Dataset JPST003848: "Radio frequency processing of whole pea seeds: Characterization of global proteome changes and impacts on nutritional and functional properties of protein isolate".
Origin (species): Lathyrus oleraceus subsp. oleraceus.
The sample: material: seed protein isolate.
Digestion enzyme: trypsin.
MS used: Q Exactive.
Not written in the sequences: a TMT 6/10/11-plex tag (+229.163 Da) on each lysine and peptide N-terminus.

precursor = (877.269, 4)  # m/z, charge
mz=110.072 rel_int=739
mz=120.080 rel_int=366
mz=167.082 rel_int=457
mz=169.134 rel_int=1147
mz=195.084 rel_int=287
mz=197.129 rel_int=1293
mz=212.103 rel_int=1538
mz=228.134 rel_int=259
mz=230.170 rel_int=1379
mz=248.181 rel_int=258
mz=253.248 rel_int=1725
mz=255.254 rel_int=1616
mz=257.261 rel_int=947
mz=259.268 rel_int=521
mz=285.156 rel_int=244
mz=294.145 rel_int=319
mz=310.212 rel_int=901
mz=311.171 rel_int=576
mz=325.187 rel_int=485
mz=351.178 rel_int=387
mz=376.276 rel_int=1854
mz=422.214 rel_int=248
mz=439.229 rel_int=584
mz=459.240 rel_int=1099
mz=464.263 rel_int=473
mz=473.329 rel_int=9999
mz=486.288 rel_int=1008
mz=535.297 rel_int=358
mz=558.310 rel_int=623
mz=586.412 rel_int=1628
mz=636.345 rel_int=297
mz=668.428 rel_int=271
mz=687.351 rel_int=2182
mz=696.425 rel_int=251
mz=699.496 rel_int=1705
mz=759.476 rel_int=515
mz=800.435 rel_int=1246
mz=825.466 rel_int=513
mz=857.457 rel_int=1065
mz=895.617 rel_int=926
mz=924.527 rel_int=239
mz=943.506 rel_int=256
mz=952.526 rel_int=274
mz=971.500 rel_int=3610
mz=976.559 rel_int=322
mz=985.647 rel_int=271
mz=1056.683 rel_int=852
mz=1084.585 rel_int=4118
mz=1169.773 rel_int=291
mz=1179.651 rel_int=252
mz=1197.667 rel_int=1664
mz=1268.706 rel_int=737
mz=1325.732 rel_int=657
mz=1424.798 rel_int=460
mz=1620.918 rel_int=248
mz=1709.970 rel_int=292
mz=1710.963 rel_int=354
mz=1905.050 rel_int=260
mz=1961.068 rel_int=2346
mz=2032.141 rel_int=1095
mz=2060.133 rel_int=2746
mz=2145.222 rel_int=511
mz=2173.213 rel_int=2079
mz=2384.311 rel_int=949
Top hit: NDVELGNLLAGVTIAHGGVLPNINPVLLPK
Match confidence: confident, 99%
Mods: only the fixed ones
Calculated mass: 3505.0438 Da
Matched intensity: 81%
Bond coverage: 22 of 29
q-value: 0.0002
Source protein: Histone H2A (KIW84_057824, A0A9D5AN58)
Position in protein: 98-127
Explained peaks:
y1 376.276
y2 473.329
y3 586.412
y4 699.496
y6 895.617
b2 459.240
b3 558.310
b4 687.351
b5 800.435
b6 857.457
b7 971.500
b8 1084.585
b9 1197.667
b10 1268.706
b11 1325.732
b12 1424.798
b15 1709.970
b17^2 952.526
b18 1961.068
b19 2060.133
b20 2173.213
b22 2384.311
b9-H2O 1179.651
b14-H2O 1620.918
a7 943.506
a19 2032.141
a20 2145.222
int PV-CO 169.134
int PV 197.129
int PN 212.103
int NL 228.134
int LGN 285.156
int VLP 310.212
int NPV 311.171
int LPN 325.187
int HGGV 351.178
int PNIN 439.229
imm. H 110.072
whole tag 230.170
b15 isotope 1710.963